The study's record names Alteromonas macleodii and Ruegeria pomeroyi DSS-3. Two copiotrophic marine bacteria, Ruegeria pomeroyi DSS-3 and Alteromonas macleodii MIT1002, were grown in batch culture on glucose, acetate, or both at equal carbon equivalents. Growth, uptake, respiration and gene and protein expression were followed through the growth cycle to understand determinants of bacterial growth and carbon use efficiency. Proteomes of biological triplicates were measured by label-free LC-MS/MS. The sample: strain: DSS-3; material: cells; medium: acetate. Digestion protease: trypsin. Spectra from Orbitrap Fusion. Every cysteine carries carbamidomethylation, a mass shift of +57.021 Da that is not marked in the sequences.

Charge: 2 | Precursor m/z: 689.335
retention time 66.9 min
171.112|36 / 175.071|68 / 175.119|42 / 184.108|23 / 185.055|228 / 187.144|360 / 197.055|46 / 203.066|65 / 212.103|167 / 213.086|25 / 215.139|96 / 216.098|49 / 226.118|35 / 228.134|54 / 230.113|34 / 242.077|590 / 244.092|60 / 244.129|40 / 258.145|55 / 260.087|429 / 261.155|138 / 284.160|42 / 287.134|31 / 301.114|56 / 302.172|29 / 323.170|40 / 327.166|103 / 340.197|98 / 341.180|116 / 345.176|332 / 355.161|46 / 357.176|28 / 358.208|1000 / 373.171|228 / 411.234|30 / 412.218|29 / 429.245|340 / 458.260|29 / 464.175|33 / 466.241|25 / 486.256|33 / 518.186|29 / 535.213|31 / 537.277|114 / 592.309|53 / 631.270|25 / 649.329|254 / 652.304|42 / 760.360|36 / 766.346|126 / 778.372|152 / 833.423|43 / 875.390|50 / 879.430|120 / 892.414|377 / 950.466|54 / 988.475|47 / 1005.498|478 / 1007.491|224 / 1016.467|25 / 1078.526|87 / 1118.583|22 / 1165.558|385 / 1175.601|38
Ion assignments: 171.11 -> internal GI, 175.07 -> a2, 184.11 -> internal PN-CO, 185.06 -> b2-H2O, 203.07 -> b2, 212.10 -> internal PN, 216.10 -> internal NE-CO, 228.13 -> internal LN, 242.08 -> b3-H2O, 244.09 -> internal NE, 244.13 -> y2-NH3, 258.15 -> internal SGI, 260.09 -> b3, 261.16 -> y2, 301.11 -> internal NEG, 340.20 -> y3-H2O, 341.18 -> y3-NH3, 345.18 -> a4, 355.16 -> b4-H2O, 357.18 -> internal LNE, 358.21 -> y3, 373.17 -> b4, 411.23 -> y4-H2O, 412.22 -> y4-NH3, 429.25 -> y4, 458.26 -> a5, 464.18 -> internal NEGY, 486.26 -> b5, 592.31 -> y5, 649.33 -> y6, 760.36 -> y7-H2O, 778.37 -> y7, 875.39 -> y8-NH3, 892.41 -> y8, 988.48 -> y9-NH3, 1005.50 -> y9, 1118.58 -> y10, 1175.60 -> y11
Rank 1: DSGILNEGYAPNK 99%
Elemental formula: C59H92N16O22
Calculated monoisotopic mass: 1376.6572 Da
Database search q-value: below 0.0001
Protein: BNR/Asp-box repeat domain protein (SPO2210, Q5LRB9)
Species: Ruegeria pomeroyi
Order not shown by the fragments: D1-S2, N12-K13